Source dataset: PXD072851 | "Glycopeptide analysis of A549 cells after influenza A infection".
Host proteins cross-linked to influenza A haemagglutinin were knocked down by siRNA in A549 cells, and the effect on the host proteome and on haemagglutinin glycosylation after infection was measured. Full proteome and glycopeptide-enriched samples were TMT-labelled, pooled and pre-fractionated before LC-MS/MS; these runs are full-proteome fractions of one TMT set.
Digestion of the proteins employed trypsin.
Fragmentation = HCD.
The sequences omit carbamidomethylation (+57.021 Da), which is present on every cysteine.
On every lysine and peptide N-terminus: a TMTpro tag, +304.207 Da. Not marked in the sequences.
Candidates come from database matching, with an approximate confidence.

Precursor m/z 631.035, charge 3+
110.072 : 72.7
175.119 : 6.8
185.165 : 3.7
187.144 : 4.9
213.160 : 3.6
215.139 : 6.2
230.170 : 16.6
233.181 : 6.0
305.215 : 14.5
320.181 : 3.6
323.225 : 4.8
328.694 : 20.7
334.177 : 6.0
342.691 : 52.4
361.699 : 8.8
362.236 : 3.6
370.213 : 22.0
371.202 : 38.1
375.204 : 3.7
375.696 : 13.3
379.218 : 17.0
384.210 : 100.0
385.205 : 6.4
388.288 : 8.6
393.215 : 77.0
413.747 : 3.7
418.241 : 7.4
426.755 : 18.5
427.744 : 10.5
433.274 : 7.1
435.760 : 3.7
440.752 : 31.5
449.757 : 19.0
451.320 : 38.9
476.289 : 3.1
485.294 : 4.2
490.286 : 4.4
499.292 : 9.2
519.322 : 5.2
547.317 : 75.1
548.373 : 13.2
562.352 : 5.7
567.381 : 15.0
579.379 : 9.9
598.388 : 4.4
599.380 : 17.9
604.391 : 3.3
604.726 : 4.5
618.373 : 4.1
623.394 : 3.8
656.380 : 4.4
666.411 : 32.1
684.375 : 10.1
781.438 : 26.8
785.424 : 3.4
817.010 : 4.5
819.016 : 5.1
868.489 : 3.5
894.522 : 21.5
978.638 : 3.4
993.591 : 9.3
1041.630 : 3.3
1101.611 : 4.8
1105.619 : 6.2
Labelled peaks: y1 +K 451.320, y2 +Q 579.379, y3 +S 666.411, y4 +D 781.438, y5 +L 894.522, y6 +V 993.591, b1 +G 362.236, b2 +A 433.274, b3 +N 547.317, b4 +H 684.375, b4(2+) 342.691, b5 +T 785.424, b5(2+) 393.215, b6(2+) +L 449.757, b7(2+) +V 499.292, y2-NH3 562.352, b4-NH3(2+) 334.177, b5-H2O(2+) 384.210, b6-H2O(2+) 440.752, b7-H2O(2+) 490.286, a3 519.322, a4 656.380, internal LV-CO 185.165, internal TL-CO 187.144, internal LV 213.160, internal TL 215.139, imm H 110.072, intact tag 305.215
Peptide matches:
#1 GANHTLVLDSQK, probability 99%
Modifications: only the fixed ones; Formula: C70[13C]14H141N19[15N]4O25; Monoisotopic mass: 1890.0820 Da; Intensity explained: 67%; Protein match: Protein RCC2 (RCC2, Q9P258); Taxon: Homo sapiens; Cleavage: one end was not made by the enzyme; Stretches of unproven order: none